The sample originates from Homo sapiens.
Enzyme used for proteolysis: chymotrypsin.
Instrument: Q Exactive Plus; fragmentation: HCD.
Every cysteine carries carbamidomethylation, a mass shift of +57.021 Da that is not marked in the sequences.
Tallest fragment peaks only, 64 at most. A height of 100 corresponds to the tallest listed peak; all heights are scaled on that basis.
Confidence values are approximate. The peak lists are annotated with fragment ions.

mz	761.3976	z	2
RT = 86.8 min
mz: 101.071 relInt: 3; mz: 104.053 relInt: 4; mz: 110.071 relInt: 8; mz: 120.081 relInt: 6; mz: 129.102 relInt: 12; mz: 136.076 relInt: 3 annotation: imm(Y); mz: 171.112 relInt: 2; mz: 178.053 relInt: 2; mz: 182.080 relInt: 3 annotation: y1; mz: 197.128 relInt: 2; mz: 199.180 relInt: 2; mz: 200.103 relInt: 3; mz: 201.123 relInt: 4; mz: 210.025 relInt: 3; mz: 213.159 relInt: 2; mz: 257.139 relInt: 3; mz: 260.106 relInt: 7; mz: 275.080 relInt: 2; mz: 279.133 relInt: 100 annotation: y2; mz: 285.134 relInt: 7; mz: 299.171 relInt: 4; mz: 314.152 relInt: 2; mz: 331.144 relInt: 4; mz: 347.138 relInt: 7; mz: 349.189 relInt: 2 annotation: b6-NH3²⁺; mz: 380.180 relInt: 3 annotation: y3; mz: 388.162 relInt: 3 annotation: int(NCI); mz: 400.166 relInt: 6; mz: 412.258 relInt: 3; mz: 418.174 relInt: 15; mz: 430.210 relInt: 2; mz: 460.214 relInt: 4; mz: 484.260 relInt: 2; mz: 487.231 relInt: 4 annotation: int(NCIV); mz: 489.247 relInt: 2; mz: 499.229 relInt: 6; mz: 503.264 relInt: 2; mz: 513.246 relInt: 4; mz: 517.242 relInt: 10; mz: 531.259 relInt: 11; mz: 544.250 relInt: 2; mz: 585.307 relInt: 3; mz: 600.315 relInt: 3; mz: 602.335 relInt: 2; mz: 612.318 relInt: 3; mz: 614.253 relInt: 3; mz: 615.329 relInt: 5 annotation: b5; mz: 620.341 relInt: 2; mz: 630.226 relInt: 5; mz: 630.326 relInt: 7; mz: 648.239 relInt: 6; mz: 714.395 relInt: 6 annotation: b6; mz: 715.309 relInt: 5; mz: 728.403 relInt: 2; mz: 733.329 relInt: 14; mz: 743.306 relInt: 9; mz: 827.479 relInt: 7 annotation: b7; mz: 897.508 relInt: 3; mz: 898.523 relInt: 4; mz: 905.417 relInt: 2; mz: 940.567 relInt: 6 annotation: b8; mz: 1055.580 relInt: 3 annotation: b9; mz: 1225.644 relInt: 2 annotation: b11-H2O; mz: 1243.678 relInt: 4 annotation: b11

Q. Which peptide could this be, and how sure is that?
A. VKNCIVLIDSTPY 0.90